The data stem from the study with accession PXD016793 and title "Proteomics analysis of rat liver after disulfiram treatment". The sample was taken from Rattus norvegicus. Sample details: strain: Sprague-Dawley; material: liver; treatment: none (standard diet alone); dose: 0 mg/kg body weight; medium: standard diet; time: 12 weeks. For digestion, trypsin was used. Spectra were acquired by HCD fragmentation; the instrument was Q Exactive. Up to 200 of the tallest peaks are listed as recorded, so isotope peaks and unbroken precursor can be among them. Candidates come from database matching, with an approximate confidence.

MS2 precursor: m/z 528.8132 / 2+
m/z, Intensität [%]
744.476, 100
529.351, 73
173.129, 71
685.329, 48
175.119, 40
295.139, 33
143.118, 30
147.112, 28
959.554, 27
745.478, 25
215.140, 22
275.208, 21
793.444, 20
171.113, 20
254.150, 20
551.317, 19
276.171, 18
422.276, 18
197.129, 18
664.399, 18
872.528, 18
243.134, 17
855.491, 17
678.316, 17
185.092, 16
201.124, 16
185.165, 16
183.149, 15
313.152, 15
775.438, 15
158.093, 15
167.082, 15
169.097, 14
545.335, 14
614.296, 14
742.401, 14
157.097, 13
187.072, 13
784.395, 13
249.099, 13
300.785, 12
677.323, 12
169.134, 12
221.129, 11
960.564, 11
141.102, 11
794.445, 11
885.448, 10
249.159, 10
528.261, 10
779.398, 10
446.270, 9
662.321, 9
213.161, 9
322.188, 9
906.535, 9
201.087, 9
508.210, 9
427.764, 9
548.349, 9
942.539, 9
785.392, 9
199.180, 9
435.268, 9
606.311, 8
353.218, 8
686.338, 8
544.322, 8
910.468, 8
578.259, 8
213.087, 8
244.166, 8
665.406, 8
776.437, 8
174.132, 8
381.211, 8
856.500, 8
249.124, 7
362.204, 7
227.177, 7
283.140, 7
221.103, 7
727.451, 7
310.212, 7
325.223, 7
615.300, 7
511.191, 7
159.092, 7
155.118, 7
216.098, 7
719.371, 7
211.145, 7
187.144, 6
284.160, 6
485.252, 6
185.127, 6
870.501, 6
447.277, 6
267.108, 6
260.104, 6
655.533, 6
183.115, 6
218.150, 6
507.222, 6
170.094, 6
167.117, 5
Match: PSQPVLLFR
Estimated confidence: 0.99
Matched intensity: 27%; Bonds covered: 7 of 8; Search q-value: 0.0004; Protein: Inosine triphosphate pyrophosphatase (Itpa, D3ZW55); Order not shown by the fragments: P4-V5
What each peak is:
- y6, 744.48
- y1, 175.12
- b3-H2O, 295.14
- y8, 959.55
- y6 isotope, 745.48
- y7, 872.53
- y7-NH3, 855.49
- b2, 185.09
- b3, 313.15
- y1-NH3, 158.09
- b2-H2O, 167.08
- a2, 157.10
- y8 isotope, 960.56
- y2, 322.19
- y4, 548.35
- y8-NH3, 942.54
- y3, 435.27
- y7-NH3 isotope, 856.50
- y6-NH3, 727.45
- int(PVL), 310.21